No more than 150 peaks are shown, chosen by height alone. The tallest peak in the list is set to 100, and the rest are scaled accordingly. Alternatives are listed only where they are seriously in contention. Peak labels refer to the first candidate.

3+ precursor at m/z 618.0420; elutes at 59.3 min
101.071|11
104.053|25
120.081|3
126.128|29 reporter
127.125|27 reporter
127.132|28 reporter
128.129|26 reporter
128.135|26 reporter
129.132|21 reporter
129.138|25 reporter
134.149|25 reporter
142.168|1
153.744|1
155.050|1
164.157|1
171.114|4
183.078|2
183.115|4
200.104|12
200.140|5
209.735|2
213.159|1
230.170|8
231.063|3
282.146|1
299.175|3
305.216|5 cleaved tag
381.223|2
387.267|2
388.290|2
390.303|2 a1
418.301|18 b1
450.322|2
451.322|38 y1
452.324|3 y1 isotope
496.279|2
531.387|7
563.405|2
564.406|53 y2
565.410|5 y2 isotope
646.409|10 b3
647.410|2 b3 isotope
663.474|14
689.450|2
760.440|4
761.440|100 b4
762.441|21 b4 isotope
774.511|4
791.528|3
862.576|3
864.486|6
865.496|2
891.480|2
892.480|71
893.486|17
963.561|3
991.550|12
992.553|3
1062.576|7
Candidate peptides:
  (tmtpro)-LEVDRLEELK(tmtpro) | 0.95
Molecular formula: C70[13C]14H144N16[15N]4O25
Mass error: +4.3 ppm
Matched intensity: 64%
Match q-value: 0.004
Source protein: Protein regulator of cytokinesis 1 (Prc1, Q99K43)
Protein positions: 277-286
Protein's organism: Mus musculus
Likely interfering peptide: (tmtpro)-LIDDMVAQVLK(tmtpro) (3+), giving b2 531.387, y3 663.474, y5 862.576, b5 892.480, b6 991.550

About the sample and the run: Material from Mus musculus was analysed. Sample conditions: material: medial prefrontal cortex. Protein digestion was performed with trypsin. MS instrument: Orbitrap Fusion Lumos.